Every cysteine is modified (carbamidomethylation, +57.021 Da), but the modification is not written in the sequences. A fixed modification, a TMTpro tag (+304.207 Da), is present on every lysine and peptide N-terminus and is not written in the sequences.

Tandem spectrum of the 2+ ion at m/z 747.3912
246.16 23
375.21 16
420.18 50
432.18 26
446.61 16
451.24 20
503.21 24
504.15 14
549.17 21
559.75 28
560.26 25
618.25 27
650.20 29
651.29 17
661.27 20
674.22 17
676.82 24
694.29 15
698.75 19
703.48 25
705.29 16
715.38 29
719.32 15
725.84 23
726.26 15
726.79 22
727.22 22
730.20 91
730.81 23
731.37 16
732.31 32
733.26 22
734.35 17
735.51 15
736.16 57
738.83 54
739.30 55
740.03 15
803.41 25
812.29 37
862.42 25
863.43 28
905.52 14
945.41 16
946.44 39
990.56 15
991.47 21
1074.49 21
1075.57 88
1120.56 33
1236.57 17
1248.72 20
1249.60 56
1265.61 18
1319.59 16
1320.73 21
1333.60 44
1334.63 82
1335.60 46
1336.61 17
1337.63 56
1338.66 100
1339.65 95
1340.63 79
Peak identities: 246.16 y2 +AR | 375.21 y3 +E | 945.41 y8 | 1074.49 y9 +E | 420.18 b1 +D | 549.17 b2 +E | 650.20 b3 +T | 862.42 b5 +VL | 990.56 b6 +Q | 1248.72 b8 +EE | 1319.59 b9 +A | 739.30 prec-NH3 2+
Peptide call: DETVLQEEAR, 90%
Formula: C56[13C]7H105N15[15N]2O24
Monoisotopic mass: 1492.7694 Da
Precursor error: -1.0 ppm
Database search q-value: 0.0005
Source protein: NEDD4-binding protein 1 (N4BP1, O75113)
Residues: 228-237
Species: Homo sapiens
Measured neutral mass: 1492.768 Da
Order taken from the database: V4-L5

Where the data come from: Sample source (organism): Homo sapiens. Experimental condition: strain: Ramos; material: cells; extract: streptavidin enrichment of probe-labelled proteins (protein-directed ABPP); method: TMT multiplex, MS3, Orbitrap; multiplexed conditions: DMSO or competitors FWG-1A, FWG-1B, FWG-2A, FWG-2B (50 µM, 3 h) followed by alkyne probes FWG-3A, FWG-3B, FWG-4A, FWG-4B (10 µM, 1 h); fraction: 01. Cleaved with trypsin. The fragments were produced by CID. The fragment scans are low resolution (about ±0.5 m/z).